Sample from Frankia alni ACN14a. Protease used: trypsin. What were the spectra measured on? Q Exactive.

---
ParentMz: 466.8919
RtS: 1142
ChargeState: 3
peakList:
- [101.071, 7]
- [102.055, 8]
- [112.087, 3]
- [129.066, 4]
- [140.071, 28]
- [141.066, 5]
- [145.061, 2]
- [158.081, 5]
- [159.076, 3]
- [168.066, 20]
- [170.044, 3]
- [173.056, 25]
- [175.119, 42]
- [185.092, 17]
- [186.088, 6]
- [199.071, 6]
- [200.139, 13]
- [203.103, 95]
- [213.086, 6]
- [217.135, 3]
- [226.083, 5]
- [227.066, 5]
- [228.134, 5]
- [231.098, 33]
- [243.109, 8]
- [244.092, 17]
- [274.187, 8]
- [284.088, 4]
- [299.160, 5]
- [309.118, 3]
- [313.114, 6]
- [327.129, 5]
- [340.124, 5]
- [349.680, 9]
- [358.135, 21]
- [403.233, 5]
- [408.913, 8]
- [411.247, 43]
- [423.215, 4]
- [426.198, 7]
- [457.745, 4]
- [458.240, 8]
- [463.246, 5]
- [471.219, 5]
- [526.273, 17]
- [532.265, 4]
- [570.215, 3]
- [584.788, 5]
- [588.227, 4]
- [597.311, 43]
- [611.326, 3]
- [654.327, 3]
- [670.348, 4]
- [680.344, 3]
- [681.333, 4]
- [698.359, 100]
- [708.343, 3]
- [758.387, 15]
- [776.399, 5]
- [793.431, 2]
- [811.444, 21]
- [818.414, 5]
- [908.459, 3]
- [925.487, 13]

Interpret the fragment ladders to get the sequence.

Precursor m/z 466.8919 at 3+ works out to 1397.654 Da neutral mass.

Starting from water plus a proton (19.018), the y series reads from the C-terminus:
y1 175.119: +156.101 = R
y2 274.187: +99.068 = V
y3 411.247: +137.060 = H
y4 526.273: +115.026 = D
y5 597.311: +71.038 = A
y6 698.359: +101.048 = T
y7 811.444: +113.085 = L/I
y8 925.487: +114.043 = N
What is left from the last y ion to MH+: 473.17 = a gap, left open

b series, N-terminal end first, starting from the mass of a proton (1.007):
b2 231.098: +230.091 = possibly E + T, or M + V (order not shown)
b(n) 588.227: +357.129 = a gap, left open

The complement of y 925.487 lies 243.08 from b 231.098: possibly D + Q, or E + N, or G + W (order not shown)

Result: {230.091}{243.08}NLTADHVR, incomplete where a mass is shown. Any L could be I.

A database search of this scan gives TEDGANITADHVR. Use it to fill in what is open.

The gap of 230.091 is TE, calculated 230.090.
The gap of 243.08 is DGA, calculated 243.086.
Whole peptide: calculated 1397.654 Da, measured 1397.654.

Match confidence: 99%
Annotation:
| m/z | ion |
|---|---|
| 101.07 | GA-CO internal |
| 102.06 | E immonium |
| 112.09 | R-NH3 immonium |
| 129.07 | GA internal |
| 145.06 | DG-CO internal |
| 173.06 | DG internal |
| 175.12 | y1 |
| 186.09 | AN internal |
| 200.14 | NI-CO internal |
| 203.10 | a2 |
| 213.09 | b2-H2O |
| 228.13 | NI internal |
| 231.10 | b2 |
| 243.11 | GAN internal |
| 244.09 | DGA internal |
| 274.19 | y2 |
| 299.16 | y5 2+ |
| 349.68 | y6 2+ |
| 358.14 | DGAN internal |
| 411.25 | y3 |
| 463.25 | y8 2+ |
| 526.27 | y4 |
| 570.22 | b6-H2O |
| 584.79 | y11 2+ |
| 588.23 | b6 |
| 597.31 | y5 |
| 680.34 | y6-H2O |
| 681.33 | y6-NH3 |
| 698.36 | y6 |
| 793.43 | y7-H2O |
| 811.44 | y7 |
| 908.46 | y8-NH3 |
| 925.49 | y8 |